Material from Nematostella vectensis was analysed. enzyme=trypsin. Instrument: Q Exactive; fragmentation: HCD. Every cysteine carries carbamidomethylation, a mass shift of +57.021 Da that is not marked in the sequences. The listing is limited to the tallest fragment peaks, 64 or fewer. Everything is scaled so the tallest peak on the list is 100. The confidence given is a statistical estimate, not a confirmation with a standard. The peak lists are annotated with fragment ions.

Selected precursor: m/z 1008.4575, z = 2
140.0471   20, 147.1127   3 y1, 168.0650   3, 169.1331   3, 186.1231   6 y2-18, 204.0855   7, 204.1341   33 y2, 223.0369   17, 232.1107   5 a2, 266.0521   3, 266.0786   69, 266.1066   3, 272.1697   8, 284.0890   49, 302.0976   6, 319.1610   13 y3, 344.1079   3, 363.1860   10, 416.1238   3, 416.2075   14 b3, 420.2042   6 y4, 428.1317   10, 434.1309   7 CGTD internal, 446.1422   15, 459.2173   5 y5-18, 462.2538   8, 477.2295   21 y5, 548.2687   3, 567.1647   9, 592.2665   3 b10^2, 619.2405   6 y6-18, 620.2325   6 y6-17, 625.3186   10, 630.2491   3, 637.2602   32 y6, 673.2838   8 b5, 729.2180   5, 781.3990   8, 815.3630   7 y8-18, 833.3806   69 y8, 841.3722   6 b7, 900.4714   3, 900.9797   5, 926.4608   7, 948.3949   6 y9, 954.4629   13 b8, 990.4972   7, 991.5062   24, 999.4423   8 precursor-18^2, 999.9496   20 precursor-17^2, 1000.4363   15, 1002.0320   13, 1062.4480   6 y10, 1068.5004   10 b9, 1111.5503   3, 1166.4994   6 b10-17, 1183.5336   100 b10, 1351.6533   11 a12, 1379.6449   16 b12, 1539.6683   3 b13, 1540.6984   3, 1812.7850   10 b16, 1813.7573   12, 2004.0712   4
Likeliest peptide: CVRPCPAINDPVCGTDGK (very strong, 99%)
Formula: C81H134N26O28S3
Calculated mass: 2014.9023 Da
Mass error: -0.9 ppm
Matched intensity: 55%
Bond coverage: 12 of 17
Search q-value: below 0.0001
Protein: Kazal-like domain-containing protein (NEMVEDRAFT_v1g2890, A7S1Y7)
Position in protein: 1-18
Precursor neutral mass: 2014.900 Da